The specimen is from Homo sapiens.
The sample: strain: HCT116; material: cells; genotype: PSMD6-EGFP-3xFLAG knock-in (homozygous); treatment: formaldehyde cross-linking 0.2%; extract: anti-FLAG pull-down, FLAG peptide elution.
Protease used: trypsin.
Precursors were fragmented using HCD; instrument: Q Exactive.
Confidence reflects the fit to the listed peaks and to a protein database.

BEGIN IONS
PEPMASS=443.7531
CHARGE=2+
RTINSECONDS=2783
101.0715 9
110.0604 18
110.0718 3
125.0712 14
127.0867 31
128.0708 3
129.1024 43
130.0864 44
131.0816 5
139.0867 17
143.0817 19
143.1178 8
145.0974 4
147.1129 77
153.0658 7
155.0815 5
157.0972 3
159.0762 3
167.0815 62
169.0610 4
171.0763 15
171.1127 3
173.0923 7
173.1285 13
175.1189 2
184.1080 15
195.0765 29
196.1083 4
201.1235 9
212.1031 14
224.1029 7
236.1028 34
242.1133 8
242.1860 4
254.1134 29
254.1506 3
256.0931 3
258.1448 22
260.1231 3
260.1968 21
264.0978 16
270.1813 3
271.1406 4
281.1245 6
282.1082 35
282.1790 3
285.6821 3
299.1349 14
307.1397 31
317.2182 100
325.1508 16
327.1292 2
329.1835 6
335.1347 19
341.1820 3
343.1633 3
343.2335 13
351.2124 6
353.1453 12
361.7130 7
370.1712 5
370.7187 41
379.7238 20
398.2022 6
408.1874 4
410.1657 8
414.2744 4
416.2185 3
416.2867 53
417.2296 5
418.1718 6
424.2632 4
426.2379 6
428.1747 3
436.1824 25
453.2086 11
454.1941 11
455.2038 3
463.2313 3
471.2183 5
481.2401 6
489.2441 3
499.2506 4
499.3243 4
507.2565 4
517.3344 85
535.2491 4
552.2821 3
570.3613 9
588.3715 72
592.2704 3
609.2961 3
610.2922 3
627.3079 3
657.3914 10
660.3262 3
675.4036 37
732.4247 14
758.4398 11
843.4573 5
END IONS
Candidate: GSPGASLGIK, likely, 75%; alternatively GPSGASLGIK, long shot, 25%
The peaks leave doubt about the order of one residue pair.
Observed mass: 885.492 Da
Assigned peaks for the first candidate:
129.1024 y1-H2O
130.0864 y1-NH3
147.1129 y1
224.1029 b3-H2O
242.1133 b3
242.1860 y2-H2O
258.1448 SLG internal
260.1968 y2
271.1406 a4
281.1245 b4-H2O
285.6821 y6-H2O++
299.1349 b4
317.2182 y3
329.1835 GASL internal
370.1712 b5
426.2379 PGASL internal
499.3243 y5-H2O
517.3344 y5
552.2821 b7-H2O
570.3613 y6-H2O
588.3715 y6
609.2961 b8-H2O
627.3079 b8